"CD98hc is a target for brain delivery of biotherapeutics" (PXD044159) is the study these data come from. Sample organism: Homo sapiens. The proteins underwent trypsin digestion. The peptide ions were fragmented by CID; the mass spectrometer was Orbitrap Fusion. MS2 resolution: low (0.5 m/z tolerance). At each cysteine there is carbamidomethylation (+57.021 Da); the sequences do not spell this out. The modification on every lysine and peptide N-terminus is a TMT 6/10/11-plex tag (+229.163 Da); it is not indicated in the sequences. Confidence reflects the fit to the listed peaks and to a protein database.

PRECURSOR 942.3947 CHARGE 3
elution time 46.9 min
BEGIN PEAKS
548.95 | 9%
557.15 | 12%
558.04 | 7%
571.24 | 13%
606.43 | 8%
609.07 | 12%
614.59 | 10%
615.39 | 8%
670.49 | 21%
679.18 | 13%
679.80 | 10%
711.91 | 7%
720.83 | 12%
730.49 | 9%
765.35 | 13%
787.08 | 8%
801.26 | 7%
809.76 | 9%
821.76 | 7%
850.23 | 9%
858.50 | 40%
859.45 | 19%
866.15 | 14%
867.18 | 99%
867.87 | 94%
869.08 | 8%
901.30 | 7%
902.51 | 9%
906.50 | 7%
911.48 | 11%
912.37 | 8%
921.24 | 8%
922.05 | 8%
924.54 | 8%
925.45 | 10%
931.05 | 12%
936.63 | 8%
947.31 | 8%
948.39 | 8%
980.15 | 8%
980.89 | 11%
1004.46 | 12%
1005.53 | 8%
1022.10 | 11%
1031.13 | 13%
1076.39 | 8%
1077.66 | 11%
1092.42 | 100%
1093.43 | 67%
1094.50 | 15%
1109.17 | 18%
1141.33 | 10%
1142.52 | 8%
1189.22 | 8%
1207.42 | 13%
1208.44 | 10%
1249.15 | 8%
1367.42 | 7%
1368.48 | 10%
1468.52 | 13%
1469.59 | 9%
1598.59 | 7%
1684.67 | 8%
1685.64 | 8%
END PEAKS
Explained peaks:
- b8^2+, 571.24
- y4, 609.07
- b10^2+, 679.18
- b11-18^2+, 720.83
- y6, 765.35
- b12^2+, 809.76
- b13-18^2+, 858.50
- b13^2+, 867.18
- y15-18^2+, 902.51
- y15^2+, 911.48
- precursor-18^3+, 936.63
- b6, 947.31
- b15^2+, 980.89
- b7, 1004.46
- b7 isotope, 1005.53
- b16-18^2+, 1022.10
- b16^2+, 1031.13
- y9, 1092.42
- y9 isotope, 1093.43
- b18^2+, 1109.17
- b19^2+, 1189.22
- y10, 1207.42
- y10 isotope, 1208.44
- y21^2+, 1249.15
- y11, 1367.42
- y12, 1468.52
- y12 isotope, 1469.59
- y14, 1684.67
- y14 isotope, 1685.64
Possible identities: {"VLCACNGHSETCDPETGVCNCR": "99%"}
Calculated monoisotopic mass: 2824.1658 Da | Cleavages seen: 12 of 21 | Protein: Laminin subunit gamma-1 (LAMC1, P11047) | Protein positions: 722-743 | Species: Homo sapiens | Order taken from the database: L2-N6, S9-E10, P14-E15, G17-V18, N20-R22